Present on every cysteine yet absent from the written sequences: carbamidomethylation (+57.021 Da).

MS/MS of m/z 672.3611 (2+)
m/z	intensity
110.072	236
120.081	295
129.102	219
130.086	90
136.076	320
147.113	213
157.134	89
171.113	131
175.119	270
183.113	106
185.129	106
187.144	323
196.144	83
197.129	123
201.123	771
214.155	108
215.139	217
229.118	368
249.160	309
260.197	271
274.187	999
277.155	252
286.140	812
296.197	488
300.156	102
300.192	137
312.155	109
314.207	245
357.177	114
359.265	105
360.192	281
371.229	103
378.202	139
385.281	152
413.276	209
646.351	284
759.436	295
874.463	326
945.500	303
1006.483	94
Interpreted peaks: 175.12 (y1) | 274.19 (y2) | 646.35 (y6) | 759.44 (y7) | 874.46 (y8) | 945.50 (y9) | 171.11 (b2) | 286.14 (b3) | 296.20 (int ITV-H2O) | 300.16 (int DLA) | 314.21 (int ITV) | 357.18 (int GDLA) | 371.23 (int ITVG)
Suggested sequence: LGDLADITVGDVR
How sure: 99%
Other possibilities: n/a
Modifications: none; Chemical formula: C57H98N16O21; Calculated mass: 1342.7092 Da; Precursor error: -1.2 ppm; Explained intensity: 44%; Bonds covered: 8 of 12; Measured neutral mass: 1342.708 Da; Order taken from the database: L1-G2, T8-D11

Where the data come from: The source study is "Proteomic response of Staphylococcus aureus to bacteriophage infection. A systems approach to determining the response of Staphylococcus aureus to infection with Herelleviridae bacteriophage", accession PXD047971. Species: Staphylococcus aureus. Recorded for this sample: strain: SA191REV (sequence type 239); material: cells; medium: LB. The protease used was trypsin. Instrument = Q Exactive HF.